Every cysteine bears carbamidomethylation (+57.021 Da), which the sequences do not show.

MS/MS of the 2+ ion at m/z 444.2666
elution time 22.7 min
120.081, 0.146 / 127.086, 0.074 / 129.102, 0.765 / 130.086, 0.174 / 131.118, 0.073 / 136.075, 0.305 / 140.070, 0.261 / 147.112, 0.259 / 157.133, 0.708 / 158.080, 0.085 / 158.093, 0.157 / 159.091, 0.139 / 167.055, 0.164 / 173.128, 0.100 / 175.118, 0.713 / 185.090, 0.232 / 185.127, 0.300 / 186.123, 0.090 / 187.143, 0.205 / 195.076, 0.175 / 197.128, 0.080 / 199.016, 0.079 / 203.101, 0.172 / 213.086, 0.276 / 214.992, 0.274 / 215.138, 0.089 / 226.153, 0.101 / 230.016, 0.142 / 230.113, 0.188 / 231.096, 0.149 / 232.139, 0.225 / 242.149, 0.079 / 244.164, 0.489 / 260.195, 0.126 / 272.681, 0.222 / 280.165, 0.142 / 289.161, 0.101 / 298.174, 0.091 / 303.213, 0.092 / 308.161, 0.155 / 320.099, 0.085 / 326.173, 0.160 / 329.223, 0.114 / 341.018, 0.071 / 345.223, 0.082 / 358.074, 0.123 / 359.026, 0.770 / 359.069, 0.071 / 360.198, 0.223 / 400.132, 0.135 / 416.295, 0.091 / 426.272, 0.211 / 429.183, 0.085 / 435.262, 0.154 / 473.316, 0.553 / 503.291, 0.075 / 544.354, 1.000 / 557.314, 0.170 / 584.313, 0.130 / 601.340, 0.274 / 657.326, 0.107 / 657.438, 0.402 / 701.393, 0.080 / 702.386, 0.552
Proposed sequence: ETLAGLKR
How sure: almost certain, 99%
Elemental formula: C38H70N12O12 | Precursor error: -5.6 ppm | Bond coverage: 6 of 7 | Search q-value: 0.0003 | Protein's organism: Mus musculus | Order taken from the database: E1-T2
Peaks accounted for: [(158.093, "y1-NH3"), (175.118, "y1"), (203.101, "a2"), (213.086, "b2-H2O"), (231.096, "b2"), (242.149, "int. LAG"), (272.681, "y5++"), (303.213, "y2"), (326.173, "b3-H2O"), (329.223, "y6++"), (416.295, "y3"), (435.262, "p-H2O++"), (473.316, "y4"), (544.354, "y5"), (657.438, "y6")]

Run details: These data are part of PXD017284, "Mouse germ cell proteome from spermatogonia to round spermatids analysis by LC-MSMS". The sample comes from Mus musculus. Recorded for this sample: material: male germ cells; fraction: fraction 3. The protease here was trypsin. Spectra were recorded on Q Exactive HF using HCD fragmentation.